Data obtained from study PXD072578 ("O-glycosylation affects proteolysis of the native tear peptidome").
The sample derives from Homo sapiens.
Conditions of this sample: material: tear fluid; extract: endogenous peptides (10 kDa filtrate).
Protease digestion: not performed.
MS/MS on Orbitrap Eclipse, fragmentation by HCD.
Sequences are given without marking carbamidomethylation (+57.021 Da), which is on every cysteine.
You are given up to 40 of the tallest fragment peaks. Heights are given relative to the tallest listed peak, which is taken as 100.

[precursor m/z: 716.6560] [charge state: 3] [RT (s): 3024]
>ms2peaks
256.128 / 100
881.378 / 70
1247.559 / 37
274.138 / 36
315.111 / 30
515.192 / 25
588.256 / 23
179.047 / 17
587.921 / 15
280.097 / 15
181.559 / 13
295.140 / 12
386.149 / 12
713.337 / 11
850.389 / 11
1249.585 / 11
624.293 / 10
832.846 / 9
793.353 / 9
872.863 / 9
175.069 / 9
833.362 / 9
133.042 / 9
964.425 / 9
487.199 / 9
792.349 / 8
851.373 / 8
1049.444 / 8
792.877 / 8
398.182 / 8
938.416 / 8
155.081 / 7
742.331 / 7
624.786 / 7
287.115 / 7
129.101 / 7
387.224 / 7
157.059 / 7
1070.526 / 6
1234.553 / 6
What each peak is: 133.042 imm(C(cam)) | 155.081 int PG | 157.059 b2-H2O | 175.069 b2 | 179.047 y1 | 256.128 b3-H2O | 274.138 b3 | 280.097 y2 | 315.111 int PGC | 386.149 int PGCA | 387.224 b4 | 398.182 int PWN | 515.192 int PGCAE | 624.293 y10++ | 713.337 y6 | 832.846 y14++ | 833.362 y7-NH3 | 850.389 y7 | 872.863 y15-NH3++ | 881.378 y15++ | 964.425 y8 | 1247.559 y10
ID: SSVLPGCAEPWNHGKTFTC (confident)
Molecular formula: C93H138N26O29S2 | Calculated mass: 2146.9564 Da | Precursor mass error: -4.8 ppm | Intensity explained: 73% | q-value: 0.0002 | Species: Homo sapiens | Neutral mass: 2146.946 Da